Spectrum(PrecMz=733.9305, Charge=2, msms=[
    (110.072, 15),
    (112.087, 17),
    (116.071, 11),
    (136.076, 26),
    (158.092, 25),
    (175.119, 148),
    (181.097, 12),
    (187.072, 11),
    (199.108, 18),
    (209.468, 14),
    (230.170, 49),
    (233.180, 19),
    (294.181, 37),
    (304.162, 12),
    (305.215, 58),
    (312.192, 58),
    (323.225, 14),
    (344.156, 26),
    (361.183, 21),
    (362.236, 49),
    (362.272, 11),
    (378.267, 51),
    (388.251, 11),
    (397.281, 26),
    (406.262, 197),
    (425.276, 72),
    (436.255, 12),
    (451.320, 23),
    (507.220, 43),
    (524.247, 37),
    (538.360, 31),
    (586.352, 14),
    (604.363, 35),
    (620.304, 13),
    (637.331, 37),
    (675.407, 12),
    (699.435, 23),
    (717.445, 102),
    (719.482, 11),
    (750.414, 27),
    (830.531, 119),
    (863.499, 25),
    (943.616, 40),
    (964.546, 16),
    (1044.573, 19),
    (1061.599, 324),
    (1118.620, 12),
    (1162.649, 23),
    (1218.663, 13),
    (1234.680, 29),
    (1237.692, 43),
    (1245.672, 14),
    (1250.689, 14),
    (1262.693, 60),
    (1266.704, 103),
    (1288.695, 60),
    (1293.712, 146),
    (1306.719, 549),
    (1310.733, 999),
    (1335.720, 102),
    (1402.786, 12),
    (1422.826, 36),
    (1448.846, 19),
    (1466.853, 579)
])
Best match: (tmtpro)-TPTLIIYGER (0.99)
Modified residues: a TMTpro tag on the N-terminus | Chemical formula: C61[13C]7H112N14[15N]2O19 | Theoretical neutral mass: 1465.8465 Da | Precursor error: -0.0 ppm | Cleavages seen: 9 of 9 | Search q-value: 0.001 | Protein: Uncharacterized protein LOC103050372 (LOC103050372, A0A9F2NQG5) | Protein positions: 470-479 | Measured neutral mass: 1465.846 Da | Order not shown by the fragments: none
Annotation:
ion	m/z
R-NH3 immonium	112.087
Y immonium	136.076
y1-NH3	158.092
y1	175.119
internal PTL-H2O	294.181
y2	304.162
cleaved tag	305.215
internal PTL	312.192
y3-NH3	344.156
y3	361.183
a1	378.267
b1	406.262
internal PTLI	425.276
y4-NH3	507.220
y4	524.247
internal PTLII	538.360
b3-H2O	586.352
b3	604.363
y5-NH3	620.304
y5	637.331
b4-H2O	699.435
b4	717.445
y6	750.414
b5	830.531
y7	863.499
b6	943.616
y8	964.546
y9-NH3	1044.573
y9	1061.599
p	1466.853

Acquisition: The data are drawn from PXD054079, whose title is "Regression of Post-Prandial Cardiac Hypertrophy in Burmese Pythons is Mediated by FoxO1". The sample was prepared from Python bivittatus. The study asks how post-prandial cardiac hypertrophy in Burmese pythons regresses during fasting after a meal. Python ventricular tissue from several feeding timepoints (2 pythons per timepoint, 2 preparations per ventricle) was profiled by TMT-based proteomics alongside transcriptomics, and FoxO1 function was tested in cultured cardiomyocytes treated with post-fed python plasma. Recorded for this sample: material: heart ventricle tissue; mixed: pooled feeding timepoints (TMT multiplex). The digest was prepared with trypsin. Data acquired on Q Exactive HF-X. These are deconvoluted peaks, so an ion of higher charge, the precursor included, can appear at its 1+ m/z.